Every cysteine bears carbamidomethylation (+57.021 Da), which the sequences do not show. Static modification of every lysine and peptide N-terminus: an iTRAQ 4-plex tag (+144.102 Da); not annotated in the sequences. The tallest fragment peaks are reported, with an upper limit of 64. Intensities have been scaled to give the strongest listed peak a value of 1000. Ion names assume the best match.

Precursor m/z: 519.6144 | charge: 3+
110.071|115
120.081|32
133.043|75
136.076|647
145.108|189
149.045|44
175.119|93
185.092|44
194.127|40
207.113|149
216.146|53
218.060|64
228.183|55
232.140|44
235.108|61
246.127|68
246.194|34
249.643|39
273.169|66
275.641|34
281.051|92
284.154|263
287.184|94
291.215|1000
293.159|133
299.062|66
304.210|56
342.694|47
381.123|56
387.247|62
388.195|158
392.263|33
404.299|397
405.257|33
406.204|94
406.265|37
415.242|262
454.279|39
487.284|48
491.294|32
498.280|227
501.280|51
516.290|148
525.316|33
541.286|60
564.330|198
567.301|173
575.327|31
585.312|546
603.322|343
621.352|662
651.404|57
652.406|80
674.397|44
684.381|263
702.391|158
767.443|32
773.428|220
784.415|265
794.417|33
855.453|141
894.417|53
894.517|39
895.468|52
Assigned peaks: 291.215 is y1, 404.299 is y2, 564.330 is y3, 621.352 is y4, 784.415 is y5, 855.453 is y6, 216.146 is b1, 287.184 is b2, 415.242 is b3, 516.290 is b4, 603.322 is b5, 702.391 is b6, 773.428 is b7, 498.280 is b4-H2O, 585.312 is b5-H2O, 684.381 is b6-H2O, 387.247 is a3, 575.327 is a5, 674.397 is a6, 207.113 is AY-CO internal, 218.060 is GC internal, 235.108 is AY internal, 381.123 is YGC internal, 133.043 is imm. C(cam), 136.076 is imm. Y, 145.108 is tag ion
Best match: AAQTSVAYGCIK (prob. 0.99)
Mods: only the fixed ones
Elemental formula: C62[13C]6H113N17[15N]2O20S
Mass error: -3.7 ppm
Explained intensity: 72%
Protein: Arginine--tRNA ligase, cytoplasmic (Rars1, Q9D0I9)
Protein positions: 493-504
Stretches of unproven order: none

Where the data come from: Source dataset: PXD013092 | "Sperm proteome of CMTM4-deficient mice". Sample from Mus musculus. Recorded for this sample: material: sperm; itraq mix: Cmtm4 knockout and wild type. Enzymatic digestion was performed using trypsin. MS used: Q Exactive.